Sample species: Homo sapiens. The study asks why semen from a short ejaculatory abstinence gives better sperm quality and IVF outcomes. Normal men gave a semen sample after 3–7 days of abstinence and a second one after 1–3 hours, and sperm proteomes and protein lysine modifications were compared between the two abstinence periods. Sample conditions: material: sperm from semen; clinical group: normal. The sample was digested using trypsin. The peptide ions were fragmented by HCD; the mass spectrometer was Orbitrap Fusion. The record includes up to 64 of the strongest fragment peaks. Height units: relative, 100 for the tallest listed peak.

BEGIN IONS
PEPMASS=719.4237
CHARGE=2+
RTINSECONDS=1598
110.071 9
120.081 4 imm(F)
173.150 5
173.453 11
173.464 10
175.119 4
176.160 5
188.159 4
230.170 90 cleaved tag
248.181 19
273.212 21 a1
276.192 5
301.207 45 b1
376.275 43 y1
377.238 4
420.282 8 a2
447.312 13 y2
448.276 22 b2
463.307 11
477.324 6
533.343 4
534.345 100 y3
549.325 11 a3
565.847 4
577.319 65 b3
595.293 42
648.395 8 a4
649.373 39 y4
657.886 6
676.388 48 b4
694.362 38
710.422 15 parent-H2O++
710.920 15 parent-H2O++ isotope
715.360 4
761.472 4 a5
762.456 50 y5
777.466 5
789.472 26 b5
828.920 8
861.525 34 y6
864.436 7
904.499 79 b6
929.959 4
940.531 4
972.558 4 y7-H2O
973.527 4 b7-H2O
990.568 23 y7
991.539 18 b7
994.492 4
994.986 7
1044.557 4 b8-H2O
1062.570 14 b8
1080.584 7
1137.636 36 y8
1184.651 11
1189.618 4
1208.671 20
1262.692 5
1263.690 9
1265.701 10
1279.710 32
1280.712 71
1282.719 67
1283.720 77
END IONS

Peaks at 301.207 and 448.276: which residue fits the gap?
A difference of 147.069 is observed; it matches phenylalanine (F), residue mass 147.068.

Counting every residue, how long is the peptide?
The peptide has 9 residues.

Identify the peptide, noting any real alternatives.
[TMT6plex]-AFEVLDSAK[TMT6plex]
Est. probability: 99%
Further peaks fit a co-eluting peptide: [TMT6plex]-SYDVPPPPMEPDHPFYSNISK[TMT6plex] [z=4] - y2 463.307, b3 595.293, b4 694.362, y5 777.466, y6 940.531, y8 1184.651